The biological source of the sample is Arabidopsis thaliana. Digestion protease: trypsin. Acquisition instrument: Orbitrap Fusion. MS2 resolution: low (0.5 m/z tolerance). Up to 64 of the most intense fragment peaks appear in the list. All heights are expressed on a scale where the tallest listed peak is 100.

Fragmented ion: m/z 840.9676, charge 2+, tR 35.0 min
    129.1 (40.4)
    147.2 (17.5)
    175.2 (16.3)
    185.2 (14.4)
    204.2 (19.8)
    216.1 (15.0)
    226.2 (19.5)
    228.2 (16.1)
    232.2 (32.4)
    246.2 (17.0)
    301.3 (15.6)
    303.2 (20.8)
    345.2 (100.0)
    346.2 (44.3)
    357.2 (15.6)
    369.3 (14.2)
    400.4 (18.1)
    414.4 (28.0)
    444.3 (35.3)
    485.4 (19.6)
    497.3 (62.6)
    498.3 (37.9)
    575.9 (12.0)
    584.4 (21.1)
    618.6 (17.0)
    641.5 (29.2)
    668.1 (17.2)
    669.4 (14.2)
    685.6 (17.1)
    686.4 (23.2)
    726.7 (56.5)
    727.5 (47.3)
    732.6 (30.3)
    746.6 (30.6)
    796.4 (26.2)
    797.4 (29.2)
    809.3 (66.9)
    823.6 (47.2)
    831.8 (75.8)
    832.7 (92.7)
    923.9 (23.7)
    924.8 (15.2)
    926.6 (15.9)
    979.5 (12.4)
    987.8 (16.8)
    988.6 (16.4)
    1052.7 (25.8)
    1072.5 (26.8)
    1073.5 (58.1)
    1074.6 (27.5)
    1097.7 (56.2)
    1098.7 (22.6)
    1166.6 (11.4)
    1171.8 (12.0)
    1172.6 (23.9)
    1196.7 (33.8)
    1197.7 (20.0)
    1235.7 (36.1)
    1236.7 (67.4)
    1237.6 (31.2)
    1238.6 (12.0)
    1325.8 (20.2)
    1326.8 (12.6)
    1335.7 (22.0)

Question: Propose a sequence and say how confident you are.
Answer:
- INKEVGNLGDQVGPIK (99%)

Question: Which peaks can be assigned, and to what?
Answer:
147.2: y1
357.2: y3
414.4: y4
926.6: y9
1097.7: y11
1196.7: y12
1325.8: y13
228.2: b2
485.4: b4
584.4: b5
129.1: y1-18
641.5: y6 or b6
831.8: precursor-18(2+)
1098.7: y11 13C
1197.7: y12 13C
1326.8: y13 13C

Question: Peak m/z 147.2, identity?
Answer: The ion y1 gives the peak at m/z 147.2; it corresponds to the last residue (K), charge 1+.